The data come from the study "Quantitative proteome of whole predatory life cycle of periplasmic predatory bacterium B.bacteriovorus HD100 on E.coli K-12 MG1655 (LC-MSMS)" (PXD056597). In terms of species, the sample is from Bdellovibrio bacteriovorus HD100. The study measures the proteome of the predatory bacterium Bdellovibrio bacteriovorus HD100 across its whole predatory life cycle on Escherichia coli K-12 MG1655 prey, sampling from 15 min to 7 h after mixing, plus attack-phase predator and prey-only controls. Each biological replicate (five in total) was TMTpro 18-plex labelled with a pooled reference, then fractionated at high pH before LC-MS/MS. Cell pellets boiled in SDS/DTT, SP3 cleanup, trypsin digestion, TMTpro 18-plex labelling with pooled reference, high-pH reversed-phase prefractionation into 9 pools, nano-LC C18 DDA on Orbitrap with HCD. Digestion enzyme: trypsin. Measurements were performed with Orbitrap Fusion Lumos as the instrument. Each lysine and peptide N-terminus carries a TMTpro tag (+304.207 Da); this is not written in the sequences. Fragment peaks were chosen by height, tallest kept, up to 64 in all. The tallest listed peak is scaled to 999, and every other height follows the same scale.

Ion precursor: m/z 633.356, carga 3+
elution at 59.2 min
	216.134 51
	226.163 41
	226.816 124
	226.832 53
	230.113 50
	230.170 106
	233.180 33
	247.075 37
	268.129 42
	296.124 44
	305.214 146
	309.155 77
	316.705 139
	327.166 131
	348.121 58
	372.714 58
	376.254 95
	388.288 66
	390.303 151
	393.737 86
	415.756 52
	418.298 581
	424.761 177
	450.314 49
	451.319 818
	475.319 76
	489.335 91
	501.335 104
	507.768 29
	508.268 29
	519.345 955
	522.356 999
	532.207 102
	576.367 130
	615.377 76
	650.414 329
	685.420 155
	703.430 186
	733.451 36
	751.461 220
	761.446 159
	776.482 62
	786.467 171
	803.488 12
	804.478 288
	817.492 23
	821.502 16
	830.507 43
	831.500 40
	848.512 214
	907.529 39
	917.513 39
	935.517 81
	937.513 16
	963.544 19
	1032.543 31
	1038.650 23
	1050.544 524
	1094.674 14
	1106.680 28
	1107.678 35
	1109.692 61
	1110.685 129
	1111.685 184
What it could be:
- ITPSTMDPTQAK [confident]
PTMs: only the fixed ones | Elemental formula: C70[13C]14H142N16[15N]4O26S | Matched intensity: 76% | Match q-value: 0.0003 | Source protein: Membrane protein insertase YidC (yidC, Q6MGL3) | Observed mass: 1897.046 Da | Order not shown by the fragments: P3-S4
Peak annotations: y1(2+) 226.163, TQ internal 230.113, MD internal 247.075, cleaved tag 305.214, PTQ-H2O internal 309.155, PTQ internal 327.166, TMD internal 348.121, a1 390.303, y5-H2O(2+) 415.756, b1 418.298, y5(2+) 424.761, y1 451.319, b2-H2O 501.335, b2 519.345, y2 522.356, PSTMD internal 532.207, y3 650.414, b4-H2O 685.420, b4 703.430, y4-H2O 733.451, y4 751.461, a5 776.482, b5-H2O 786.467, b5 804.478, y5-H2O 830.507, y5 848.512, b6-H2O 917.513, b6 935.517, y6 963.544, b7-H2O 1032.543, b7 1050.544